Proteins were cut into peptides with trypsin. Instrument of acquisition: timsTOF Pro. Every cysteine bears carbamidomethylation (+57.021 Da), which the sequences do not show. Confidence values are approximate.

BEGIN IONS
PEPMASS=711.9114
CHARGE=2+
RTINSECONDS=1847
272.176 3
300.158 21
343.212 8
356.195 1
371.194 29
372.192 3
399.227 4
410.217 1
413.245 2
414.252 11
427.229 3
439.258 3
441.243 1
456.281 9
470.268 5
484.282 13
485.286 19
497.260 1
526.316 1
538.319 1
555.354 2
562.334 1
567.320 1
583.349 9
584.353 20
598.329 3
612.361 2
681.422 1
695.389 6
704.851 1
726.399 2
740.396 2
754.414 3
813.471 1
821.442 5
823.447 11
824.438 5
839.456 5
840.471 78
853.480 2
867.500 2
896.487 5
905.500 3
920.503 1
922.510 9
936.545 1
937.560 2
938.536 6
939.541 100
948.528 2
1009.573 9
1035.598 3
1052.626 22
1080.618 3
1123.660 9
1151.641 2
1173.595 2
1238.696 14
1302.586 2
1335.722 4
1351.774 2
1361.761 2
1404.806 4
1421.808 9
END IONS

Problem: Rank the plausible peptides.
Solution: ALDAIVQQVAAAPR (prob. 99%)

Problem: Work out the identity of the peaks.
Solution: y2 = 272.176 | y3 = 343.212 | y4 = 414.252 | y5 = 485.286 | y6 = 584.353 | y8 = 840.471 | y9 = 939.541 | y9(2+) = 470.268 | y10 = 1052.626 | y11 = 1123.660 | y11(2+) = 562.334 | y12 = 1238.696 | y13 = 1351.774 | b3 = 300.158 | b4 = 371.194 | b5 = 484.282 | b6 = 583.349 | b8 = 839.456 | b9 = 938.536 | b10 = 1009.573 | b11 = 1080.618 | b12 = 1151.641 | y6-NH3 = 567.320 | y7-NH3 = 695.389 | y8-NH3 = 823.447 | y9-NH3 = 922.510 | y10-NH3 = 1035.598 | b8-H2O = 821.442 | a5 = 456.281 | a6 = 555.354 | internal VQQ = 356.195 | internal DAIV = 399.227 | internal QQVA = 427.229

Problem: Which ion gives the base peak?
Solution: It is y9 at m/z 939.541: the last 9 residues (VQQVAAAPR), charge 1+.

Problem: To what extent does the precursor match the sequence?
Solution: m/z (calc) = 711.9068; error = +6.5 ppm.